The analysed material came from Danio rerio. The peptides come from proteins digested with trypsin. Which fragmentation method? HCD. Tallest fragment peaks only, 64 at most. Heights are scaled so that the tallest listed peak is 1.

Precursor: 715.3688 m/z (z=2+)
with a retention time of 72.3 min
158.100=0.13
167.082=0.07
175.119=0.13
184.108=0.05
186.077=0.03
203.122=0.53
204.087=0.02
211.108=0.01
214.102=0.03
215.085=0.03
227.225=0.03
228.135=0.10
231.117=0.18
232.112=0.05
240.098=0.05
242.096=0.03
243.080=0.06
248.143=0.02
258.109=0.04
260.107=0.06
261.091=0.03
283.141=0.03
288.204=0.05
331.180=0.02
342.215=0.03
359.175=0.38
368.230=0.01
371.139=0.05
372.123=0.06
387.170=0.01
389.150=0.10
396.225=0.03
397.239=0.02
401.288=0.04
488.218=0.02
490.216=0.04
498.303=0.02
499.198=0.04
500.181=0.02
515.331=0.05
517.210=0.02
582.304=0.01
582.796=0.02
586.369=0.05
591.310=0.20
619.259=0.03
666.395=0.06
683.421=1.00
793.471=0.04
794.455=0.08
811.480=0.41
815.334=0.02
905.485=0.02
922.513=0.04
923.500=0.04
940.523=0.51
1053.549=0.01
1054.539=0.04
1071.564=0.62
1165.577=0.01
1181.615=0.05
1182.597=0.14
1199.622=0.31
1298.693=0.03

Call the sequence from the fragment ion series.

The precursor ion (m/z 715.3688, charge 2+) has a neutral mass of 1428.723 Da.

Stepping through the y ions from the C-terminus, beginning from water plus a proton (19.018):
y1 175.119: +156.101 = R
y2 288.204: +113.085 = L/I
y3 401.288: +113.084 = L/I
y4 515.331: +114.043 = N
y5 586.369: +71.038 = A
y6 683.421: +97.052 = P
y7 811.480: +128.059 = Q
y8 940.523: +129.043 = E
y9 1071.564: +131.041 = M
y10 1199.622: +128.058 = Q
y11 1298.693: +99.071 = V
What is left from the last y ion to MH+: 131.04 = M

Starting from a proton (1.007), the b series reads from the N-terminus:
b2 231.117: +230.110 = a gap that may be E + T, or M + V (this step gives no order)
b3 359.175: +128.058 = Q
b4 490.216: +131.041 = M
b5 619.259: +129.043 = E

Match: MVQMEQPANLLR, calculated mass 1428.722 Da. The mass differences alone cannot distinguish L from I.

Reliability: 99%
Fragment assignments: 175.119 -> y1 +R; 288.204 -> y2 +L; 401.288 -> y3 +L; 515.331 -> y4 +N; 586.369 -> y5 +A; 683.421 -> y6 +P; 342.215 -> y6^2+; 811.480 -> y7 +Q; 940.523 -> y8 +E; 1071.564 -> y9 +M; 1199.622 -> y10 +Q; 1298.693 -> y11 +V; 231.117 -> b2 +MV; 359.175 -> b3 +Q; 490.216 -> b4 +M; 619.259 -> b5 +E; 498.303 -> y4-17; 666.395 -> y6-17; 794.455 -> y7-17; 922.513 -> y8-18; 923.500 -> y8-17; 1053.549 -> y9-18; 1054.539 -> y9-17; 1181.615 -> y10-18; 1182.597 -> y10-17; 591.310 -> y10-18^2+; 203.122 -> a2; 331.180 -> a3; 228.135 -> internal-VQ; 232.112 -> internal-QM-28; 240.098 -> internal-EQ-18; 243.080 -> internal-ME-18; 258.109 -> internal-EQ; 260.107 -> internal-QM; 261.091 -> internal-ME; 283.141 -> internal-PAN; 371.139 -> internal-QME-18; 389.150 -> internal-QME; 396.225 -> internal-PANL; 488.218 -> internal-VQME; 517.210 -> internal-QMEQ